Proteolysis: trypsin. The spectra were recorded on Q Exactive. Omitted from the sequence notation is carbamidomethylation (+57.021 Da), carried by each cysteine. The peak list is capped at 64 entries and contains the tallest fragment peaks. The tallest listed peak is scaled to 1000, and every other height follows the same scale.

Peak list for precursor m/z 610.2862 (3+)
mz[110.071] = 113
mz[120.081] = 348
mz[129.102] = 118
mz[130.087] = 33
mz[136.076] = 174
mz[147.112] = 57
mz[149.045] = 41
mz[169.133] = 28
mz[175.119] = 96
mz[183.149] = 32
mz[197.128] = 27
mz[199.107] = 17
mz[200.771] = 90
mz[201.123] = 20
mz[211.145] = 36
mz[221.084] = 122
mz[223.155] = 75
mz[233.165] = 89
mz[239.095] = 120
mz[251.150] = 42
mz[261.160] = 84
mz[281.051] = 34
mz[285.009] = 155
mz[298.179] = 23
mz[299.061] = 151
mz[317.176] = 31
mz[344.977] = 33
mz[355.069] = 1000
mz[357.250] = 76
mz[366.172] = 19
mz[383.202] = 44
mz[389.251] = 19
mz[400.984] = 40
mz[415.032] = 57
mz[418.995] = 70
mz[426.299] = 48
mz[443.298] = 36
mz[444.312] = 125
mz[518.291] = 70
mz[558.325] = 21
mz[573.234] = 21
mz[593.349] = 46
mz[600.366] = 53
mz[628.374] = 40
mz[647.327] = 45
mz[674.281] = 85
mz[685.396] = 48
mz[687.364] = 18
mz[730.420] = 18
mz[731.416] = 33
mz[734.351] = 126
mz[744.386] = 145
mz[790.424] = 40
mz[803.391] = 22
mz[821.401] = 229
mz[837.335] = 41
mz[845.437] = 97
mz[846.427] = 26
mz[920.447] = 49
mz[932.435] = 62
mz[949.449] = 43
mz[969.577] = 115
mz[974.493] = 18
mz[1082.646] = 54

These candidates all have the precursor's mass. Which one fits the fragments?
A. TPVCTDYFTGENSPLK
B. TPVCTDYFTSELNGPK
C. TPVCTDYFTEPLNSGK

TPVCTDYFTGENSPLK, choice A.

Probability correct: 99%
Interpreted peaks: {"imm. F": 120.081, "imm. Y": 136.076, "y7": 744.386, "y1-H2O": 129.102, "y8": 845.437, "b6": 674.281, "y3": 357.250, "y1": 147.112, "b7": 837.335, "y1-NH3": 130.087, "b3": 298.179, "y5": 558.325, "int. PVCTD": 573.234, "y6": 687.364, "y9-H2O": 974.493, "b2": 199.107}